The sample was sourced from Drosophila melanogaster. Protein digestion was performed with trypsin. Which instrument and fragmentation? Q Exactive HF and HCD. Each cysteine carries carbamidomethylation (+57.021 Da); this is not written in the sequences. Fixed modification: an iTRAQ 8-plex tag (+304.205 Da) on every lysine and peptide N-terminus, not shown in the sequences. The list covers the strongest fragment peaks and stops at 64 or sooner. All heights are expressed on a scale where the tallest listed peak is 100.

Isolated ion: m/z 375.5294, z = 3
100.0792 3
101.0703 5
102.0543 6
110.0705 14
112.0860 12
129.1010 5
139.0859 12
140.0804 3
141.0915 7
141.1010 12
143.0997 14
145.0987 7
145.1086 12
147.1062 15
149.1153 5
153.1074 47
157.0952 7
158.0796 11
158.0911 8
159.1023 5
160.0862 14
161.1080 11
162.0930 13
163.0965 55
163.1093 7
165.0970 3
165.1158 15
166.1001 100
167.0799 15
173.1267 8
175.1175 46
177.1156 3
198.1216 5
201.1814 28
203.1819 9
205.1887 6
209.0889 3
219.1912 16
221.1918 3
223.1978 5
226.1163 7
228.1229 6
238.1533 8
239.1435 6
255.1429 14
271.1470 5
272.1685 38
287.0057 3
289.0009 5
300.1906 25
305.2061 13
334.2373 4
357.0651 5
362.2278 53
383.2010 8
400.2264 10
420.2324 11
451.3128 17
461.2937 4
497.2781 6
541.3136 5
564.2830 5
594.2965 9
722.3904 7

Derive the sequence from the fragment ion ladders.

The precursor's neutral mass is 1123.566 Da, given m/z 375.5294 and charge 3+.

In the y series, reading runs from the C-terminus and begins at water plus a proton (19.018):
y1 175.1175: +156.0997 = R
y2 272.1685: +97.0510 = P
y3 400.2264: +128.0579 = Q
y4 497.2781: +97.0517 = P
Step from the final y ion to the whole peptide (MH+): 627.30 = maybe C(+57.02) + Y, after taking off the terminal +304.21; order not shown

With a proton (1.007) as the starting point, the b ladder from the N-terminus reads:
b1 362.2278: +361.2205 = G with the terminal +304.21
b2 461.2937: +99.0659 = V

Given the precursor mass, the b ion at 461.2937 and the y ion at 497.2781 break bonds that are 167.01 apart: S(+79.97)

Matched peptide: GVS[Phospho]PQPR. Calculated mass: 1123.569 Da.

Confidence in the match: 0.99
Peaks accounted for:
175.1175 → y1
272.1685 → y2
400.2264 → y3
497.2781 → y4
362.2278 → b1
461.2937 → b2
158.0911 → y1-NH3
255.1429 → y2-NH3
383.2010 → y3-NH3
334.2373 → a1
101.0703 → imm(Q)
112.0860 → imm(R-NH3)